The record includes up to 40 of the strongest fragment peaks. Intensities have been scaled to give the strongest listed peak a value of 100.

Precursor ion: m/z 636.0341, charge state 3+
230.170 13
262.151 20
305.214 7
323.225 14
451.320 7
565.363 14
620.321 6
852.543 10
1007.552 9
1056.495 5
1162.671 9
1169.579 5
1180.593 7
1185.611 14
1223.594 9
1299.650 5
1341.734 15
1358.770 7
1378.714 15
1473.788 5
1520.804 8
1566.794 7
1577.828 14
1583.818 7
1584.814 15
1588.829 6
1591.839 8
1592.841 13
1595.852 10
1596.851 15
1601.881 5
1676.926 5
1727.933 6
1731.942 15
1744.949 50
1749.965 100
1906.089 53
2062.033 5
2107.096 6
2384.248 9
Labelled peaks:
451.320,y1+
565.363,y2+
1169.579,y7+
852.543,b2+
1341.734,b6+
1906.089,precursor+
305.214,intact tag
Best hit: [TMTpro]-K[TMTpro]DC[Carbamidomethyl]TLDNK[TMTpro] 90%
Calculated mass: 1905.0811 Da | Precursor error: -0.3 ppm | Share of listed intensity explained: 20% | Bonds covered: 4 of 7 | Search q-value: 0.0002 | Neutral mass: 1905.080 Da

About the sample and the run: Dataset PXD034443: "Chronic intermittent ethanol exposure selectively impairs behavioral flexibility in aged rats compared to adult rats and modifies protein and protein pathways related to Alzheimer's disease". The sample under study is from Rattus norvegicus. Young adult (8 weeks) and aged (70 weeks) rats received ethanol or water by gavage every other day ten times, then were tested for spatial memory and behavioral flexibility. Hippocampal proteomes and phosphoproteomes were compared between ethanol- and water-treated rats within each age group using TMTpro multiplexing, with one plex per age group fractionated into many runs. The sample: material: hippocampus; time: young adult (8 weeks old at start); tmt mix: ethanol gavage and water gavage rats; fraction: 6. Peptides were generated by digestion with trypsin. Measured on Q Exactive HF.